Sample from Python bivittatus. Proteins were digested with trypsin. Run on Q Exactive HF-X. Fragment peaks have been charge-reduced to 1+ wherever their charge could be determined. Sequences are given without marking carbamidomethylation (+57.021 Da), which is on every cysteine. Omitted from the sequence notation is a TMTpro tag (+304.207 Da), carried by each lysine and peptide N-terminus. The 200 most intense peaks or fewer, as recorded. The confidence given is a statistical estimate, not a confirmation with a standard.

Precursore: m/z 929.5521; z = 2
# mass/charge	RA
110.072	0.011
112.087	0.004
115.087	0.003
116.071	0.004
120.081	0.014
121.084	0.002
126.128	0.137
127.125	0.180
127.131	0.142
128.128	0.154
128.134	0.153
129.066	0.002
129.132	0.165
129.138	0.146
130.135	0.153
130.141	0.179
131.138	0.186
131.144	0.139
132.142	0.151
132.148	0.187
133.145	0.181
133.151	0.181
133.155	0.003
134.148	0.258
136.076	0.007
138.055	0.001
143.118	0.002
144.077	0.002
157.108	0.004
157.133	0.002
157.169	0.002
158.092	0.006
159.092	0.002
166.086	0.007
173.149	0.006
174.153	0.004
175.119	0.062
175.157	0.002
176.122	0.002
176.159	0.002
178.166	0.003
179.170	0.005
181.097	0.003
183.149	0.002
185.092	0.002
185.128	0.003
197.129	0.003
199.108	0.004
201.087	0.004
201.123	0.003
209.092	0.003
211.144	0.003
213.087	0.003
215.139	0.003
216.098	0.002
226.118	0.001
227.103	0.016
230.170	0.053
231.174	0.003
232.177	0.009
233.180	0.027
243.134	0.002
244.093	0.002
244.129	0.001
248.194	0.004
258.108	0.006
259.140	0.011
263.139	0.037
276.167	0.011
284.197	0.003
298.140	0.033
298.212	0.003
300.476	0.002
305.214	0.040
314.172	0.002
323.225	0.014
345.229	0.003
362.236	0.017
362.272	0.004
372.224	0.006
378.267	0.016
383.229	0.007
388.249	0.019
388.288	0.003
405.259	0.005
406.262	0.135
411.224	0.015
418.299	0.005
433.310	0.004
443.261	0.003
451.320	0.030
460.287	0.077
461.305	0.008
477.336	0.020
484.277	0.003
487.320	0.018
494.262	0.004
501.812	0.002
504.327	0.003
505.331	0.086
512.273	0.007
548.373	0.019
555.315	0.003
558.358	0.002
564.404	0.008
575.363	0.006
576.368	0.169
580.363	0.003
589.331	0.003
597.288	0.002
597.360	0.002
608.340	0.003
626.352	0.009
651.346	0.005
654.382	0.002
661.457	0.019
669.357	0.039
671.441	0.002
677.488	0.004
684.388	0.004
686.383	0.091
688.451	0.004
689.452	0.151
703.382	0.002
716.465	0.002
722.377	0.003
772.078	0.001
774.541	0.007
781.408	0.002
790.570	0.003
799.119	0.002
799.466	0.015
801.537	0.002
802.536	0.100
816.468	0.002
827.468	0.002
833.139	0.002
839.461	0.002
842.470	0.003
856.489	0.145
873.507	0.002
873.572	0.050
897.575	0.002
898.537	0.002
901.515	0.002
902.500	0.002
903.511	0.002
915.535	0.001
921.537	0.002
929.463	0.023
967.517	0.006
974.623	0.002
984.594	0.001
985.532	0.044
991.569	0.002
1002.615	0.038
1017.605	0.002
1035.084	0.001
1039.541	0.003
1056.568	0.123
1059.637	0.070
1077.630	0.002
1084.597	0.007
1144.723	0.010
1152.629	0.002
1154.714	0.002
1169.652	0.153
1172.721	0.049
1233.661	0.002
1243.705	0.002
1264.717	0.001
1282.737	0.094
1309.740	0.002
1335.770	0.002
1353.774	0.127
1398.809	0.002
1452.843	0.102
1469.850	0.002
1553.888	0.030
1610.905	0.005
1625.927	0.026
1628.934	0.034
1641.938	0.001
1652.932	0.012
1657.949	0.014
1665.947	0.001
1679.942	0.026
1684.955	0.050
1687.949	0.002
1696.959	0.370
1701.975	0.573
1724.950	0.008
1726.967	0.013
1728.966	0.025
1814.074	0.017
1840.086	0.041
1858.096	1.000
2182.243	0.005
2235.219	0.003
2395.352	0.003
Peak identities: Imm-R-NH3 112.087, reporter 126.128, reporter 127.125, reporter 127.131, reporter 128.128, reporter 128.134, reporter 129.132, reporter 129.138, reporter 130.135, reporter 130.141, reporter 131.138, reporter 131.144, reporter 132.142, reporter 132.148, reporter 133.145, reporter 133.151, reporter 133.155, reporter 134.148, y1-H2O+ 157.108, internal AI-CO 157.133, y1-NH3+ 158.092, y1+ 175.119, y1+ M+1 176.122, internal IP-CO 183.149, internal AI 185.128, internal LT-H2O 197.129, internal PE-CO 199.108, internal AE 201.087, internal PE-H2O 209.092, internal IP 211.144, internal LT 215.139, internal PE 227.103, internal AEG 258.108, y2-NH3+ 259.140, y2+ 276.167, internal VAI 284.197, internal PEA 298.140, internal AII 298.212, intact tag 305.214, internal IAE 314.172, y3-NH3+ 372.224, a1+ 378.267, b1+ 406.262, internal IPEA 411.224, y4-NH3+ 443.261, y4+ 460.287, a2+ 477.336, b2-H2O+ 487.320, b2+ 505.331, internal PEALT 512.273, a3+ 548.373, b3-H2O+ 558.358, b3+ 576.368, y5+ 589.331, a4+ 661.457, y6-NH3+ 669.357, b4-H2O+ 671.441, y6+ 686.383, b4+ 689.452, a5+ 774.541, y7+ 799.466, b5+ 802.536, y8-NH3+ 839.461, y8+ 856.489, b6+ 873.572, y9-H2O+ 967.517, a7+ 974.623, y9+ 985.532, b7+ 1002.615, y10-NH3+ 1039.541, y10+ 1056.568, b8+ 1059.637, a9+ 1144.723, y11-NH3+ 1152.629, b9-H2O+ 1154.714, y11+ 1169.652, b9+ 1172.721, y12-H2O+ 1264.717, y12+ 1282.737, y13-H2O+ 1335.770, y13+ 1353.774, b11+ 1398.809, y14+ 1452.843, b12+ 1469.850, prec+ 1858.096
Interpretation: TVAIIAEGIPEALTR
Confidence: 0.99
Competing matches: none close
PTMs: only the fixed ones | Monoisotopic mass: 1857.0896 Da | Precursor mass error: +0.0 ppm | Matched intensity: 77% | Bond coverage: 14 of 14 | Taxon: Python bivittatus